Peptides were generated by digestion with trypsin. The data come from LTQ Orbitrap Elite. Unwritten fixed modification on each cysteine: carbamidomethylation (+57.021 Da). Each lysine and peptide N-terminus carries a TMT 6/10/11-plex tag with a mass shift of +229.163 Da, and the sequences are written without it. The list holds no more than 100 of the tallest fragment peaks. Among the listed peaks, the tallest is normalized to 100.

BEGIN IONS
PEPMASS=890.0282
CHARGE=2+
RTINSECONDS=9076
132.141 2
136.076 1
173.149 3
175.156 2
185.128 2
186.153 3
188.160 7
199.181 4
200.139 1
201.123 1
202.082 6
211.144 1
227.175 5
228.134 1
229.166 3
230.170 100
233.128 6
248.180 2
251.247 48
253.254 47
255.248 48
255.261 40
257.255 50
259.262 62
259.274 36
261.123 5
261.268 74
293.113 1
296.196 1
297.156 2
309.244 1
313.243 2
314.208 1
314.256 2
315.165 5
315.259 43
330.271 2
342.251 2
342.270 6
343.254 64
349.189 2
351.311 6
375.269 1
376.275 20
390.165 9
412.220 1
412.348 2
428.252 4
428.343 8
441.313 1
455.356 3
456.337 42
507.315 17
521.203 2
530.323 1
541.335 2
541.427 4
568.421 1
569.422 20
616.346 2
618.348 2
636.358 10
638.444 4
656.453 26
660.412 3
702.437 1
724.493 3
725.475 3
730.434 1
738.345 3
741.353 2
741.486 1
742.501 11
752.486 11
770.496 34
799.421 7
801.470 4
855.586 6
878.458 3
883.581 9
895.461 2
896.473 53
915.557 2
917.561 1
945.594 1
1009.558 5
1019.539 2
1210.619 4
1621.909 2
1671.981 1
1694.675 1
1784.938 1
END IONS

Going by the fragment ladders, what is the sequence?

The neutral mass calculated from the precursor m/z 890.0282 and charge 2+ is 1778.042 Da.

y ladder (C-terminus first), start = water + proton (19.018):
y1 376.275: +357.257 = K(+229.16)
y2 507.315: +131.040 = M
y3 636.358: +129.043 = E
y4 799.421: +163.063 = Y
y5 896.473: +97.052 = P
y6 1009.558: +113.085 = L/I
Taking the last y ion from MH+ leaves 769.49 = a gap, left open

The b series is read from the N-terminus and starts from a proton (1.007):
b1 343.254: +342.247 = L/I with the terminal +229.16
b2 456.337: +113.083 = L/I
b3 569.422: +113.085 = L/I
b4 656.453: +87.031 = S
b5 770.496: +114.043 = N
b6 883.581: +113.085 = L/I

Spectrum assigned to IIISNIPYEMK (calc. 1778.042 Da). Note that the steps do not separate L from I.

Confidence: 99%
Peak assignments:
| m/z | ion |
|---|---|
| 376.275 | y1+ |
| 507.315 | y2+ |
| 636.358 | y3+ |
| 799.421 | y4+ |
| 896.473 | y5+ |
| 1009.558 | y6+ |
| 343.254 | b1+ |
| 456.337 | b2+ |
| 569.422 | b3+ |
| 656.453 | b4+ |
| 770.496 | b5+ |
| 883.581 | b6+ |
| 618.348 | y3-H2O+ |
| 878.458 | y5-H2O+ |
| 638.444 | b4-H2O+ |
| 752.486 | b5-H2O+ |
| 315.259 | a1+ |
| 428.343 | a2+ |
| 541.427 | a3+ |
| 742.501 | a5+ |
| 855.586 | a6+ |
| 296.196 | int IIS-H2O |
| 297.156 | int ISN-H2O |
| 314.208 | int IIS |
| 315.165 | int ISN |
| 390.165 | int PYE |
| 412.220 | int SNIP |
| 428.252 | int IISN |
| 521.203 | int PYEM |
| 136.076 | imm. Y |
| 230.170 | cleaved tag |